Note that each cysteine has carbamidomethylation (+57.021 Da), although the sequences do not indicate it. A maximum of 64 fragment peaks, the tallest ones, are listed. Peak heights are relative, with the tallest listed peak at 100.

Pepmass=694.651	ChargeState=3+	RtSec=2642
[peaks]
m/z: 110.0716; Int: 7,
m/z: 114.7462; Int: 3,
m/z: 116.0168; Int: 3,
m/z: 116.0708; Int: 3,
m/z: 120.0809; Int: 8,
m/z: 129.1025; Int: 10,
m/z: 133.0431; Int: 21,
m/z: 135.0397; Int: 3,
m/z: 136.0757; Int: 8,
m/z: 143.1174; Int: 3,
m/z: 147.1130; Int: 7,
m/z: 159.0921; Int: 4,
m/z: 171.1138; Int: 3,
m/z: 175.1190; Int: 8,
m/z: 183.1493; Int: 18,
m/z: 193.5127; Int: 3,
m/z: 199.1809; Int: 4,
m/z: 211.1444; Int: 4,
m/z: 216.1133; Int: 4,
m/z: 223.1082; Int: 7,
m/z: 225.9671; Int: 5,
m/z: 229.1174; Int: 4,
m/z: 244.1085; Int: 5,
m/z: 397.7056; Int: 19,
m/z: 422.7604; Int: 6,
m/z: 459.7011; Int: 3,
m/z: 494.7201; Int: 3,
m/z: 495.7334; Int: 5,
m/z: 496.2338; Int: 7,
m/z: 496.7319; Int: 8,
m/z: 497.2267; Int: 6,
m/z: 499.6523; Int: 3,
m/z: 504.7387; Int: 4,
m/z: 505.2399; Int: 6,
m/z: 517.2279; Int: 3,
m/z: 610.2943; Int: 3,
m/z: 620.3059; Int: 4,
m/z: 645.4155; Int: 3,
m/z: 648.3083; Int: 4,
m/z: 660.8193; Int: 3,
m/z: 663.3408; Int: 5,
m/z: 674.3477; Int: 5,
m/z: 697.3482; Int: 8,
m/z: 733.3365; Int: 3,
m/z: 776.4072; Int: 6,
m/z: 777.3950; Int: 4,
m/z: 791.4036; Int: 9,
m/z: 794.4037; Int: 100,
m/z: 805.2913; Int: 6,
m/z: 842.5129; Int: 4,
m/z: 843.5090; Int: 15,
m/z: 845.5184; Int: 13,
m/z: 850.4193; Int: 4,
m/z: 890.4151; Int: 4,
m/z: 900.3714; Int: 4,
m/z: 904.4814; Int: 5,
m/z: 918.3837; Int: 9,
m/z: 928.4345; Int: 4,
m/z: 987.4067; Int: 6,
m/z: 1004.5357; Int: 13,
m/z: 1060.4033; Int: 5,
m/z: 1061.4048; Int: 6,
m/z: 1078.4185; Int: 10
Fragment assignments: 147.11 y1 +K | 697.35 y6 | 794.40 y7 +P | 397.71 y7²⁺ | 1004.54 y9 +PL | 244.11 b2 +GW | 805.29 b7 | 918.38 b8 +L | 1078.42 b9 +C | 129.10 y1-H2O | 900.37 b8-H2O | 1060.40 b9-H2O | 216.11 a2 | 183.15 internal PL-CO | 211.14 internal PL | 133.04 immonium C(cam) | 136.08 immonium Y | 159.09 immonium W | 1061.40 b9-H2O 13C
Sequences that fit:
  GWGTNCELCPLPGTTQYK, probability 90%
Mods: only the fixed ones
Backbone bonds with an ion: 7 of 17

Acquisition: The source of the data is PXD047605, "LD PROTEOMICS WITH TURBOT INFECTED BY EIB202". Sampled organism(s): Scophthalmus maximus. The sample: material: liver lipid droplets; time: 48 hours post-injection; treatment: PBS injection (control). Proteolysis was carried out with trypsin. Data were collected with HCD fragmentation on Q Exactive HF.